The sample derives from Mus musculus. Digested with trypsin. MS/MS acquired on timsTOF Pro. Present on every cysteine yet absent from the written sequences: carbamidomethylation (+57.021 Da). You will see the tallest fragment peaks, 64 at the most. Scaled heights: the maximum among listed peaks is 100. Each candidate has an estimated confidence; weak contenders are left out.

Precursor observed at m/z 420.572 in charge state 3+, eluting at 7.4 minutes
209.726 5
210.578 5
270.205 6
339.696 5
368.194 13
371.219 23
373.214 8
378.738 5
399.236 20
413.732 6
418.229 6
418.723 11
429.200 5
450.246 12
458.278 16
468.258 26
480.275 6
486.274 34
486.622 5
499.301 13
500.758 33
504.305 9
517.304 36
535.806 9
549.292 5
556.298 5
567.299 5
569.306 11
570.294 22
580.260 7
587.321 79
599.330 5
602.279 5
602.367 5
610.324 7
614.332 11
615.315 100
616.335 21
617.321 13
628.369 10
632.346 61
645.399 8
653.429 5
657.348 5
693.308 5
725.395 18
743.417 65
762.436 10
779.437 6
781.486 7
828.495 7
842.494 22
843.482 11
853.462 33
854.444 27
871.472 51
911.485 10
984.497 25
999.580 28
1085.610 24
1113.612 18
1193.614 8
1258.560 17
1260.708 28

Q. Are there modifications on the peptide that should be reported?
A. No modifications to list.

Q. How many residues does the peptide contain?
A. 10 amino acid residues.

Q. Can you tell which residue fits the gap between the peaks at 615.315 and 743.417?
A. Gap of 128.102 observed, consistent with residue mass 128.095 for lysine (K).

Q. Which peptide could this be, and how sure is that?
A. RLESEKQELK
Reliability: almost certain

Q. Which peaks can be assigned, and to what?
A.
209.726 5 ?
210.578 5 ?
270.205 6 ?
339.696 5 ?
368.194 13 ?
371.219 23 ?
373.214 8 ?
378.738 5 ?
399.236 20 b3
413.732 6 ?
418.229 6 ?
418.723 11 ?
429.200 5 ?
450.246 12 ?
458.278 16 a4
468.258 26 b4-H2O
480.275 6 ?
486.274 34 b4
486.622 5 ?
499.301 13 y4-H2O
500.758 33 b8^2
504.305 9 ?
517.304 36 y4
535.806 9 ?
549.292 5 ?
556.298 5 ?
567.299 5 ?
569.306 11 ?
570.294 22 ?
580.260 7 ?
587.321 79 a5
599.330 5 ?
602.279 5 ?
602.367 5 ?
610.324 7 ?
614.332 11 ?
615.315 100 b5
616.335 21 ?
617.321 13 ?
628.369 10 y5-NH3
632.346 61 ?
645.399 8 y5
653.429 5 ?
657.348 5 ?
693.308 5 ?
725.395 18 b6-H2O
743.417 65 b6
762.436 10 ?
779.437 6 ?
781.486 7 ?
828.495 7 ?
842.494 22 ?
843.482 11 y7-H2O
853.462 33 b7-H2O
854.444 27 b7-NH3
871.472 51 b7
911.485 10 ?
984.497 25 ?
999.580 28 ?
1085.610 24 y9-H2O
1113.612 18 b9
1193.614 8 ?
1258.560 17 ?
1260.708 28 ?

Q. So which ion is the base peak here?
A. At m/z 615.315: b5, corresponding to the first 5 residues (RLESE), charge 1+.

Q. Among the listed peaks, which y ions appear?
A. y4 and y5.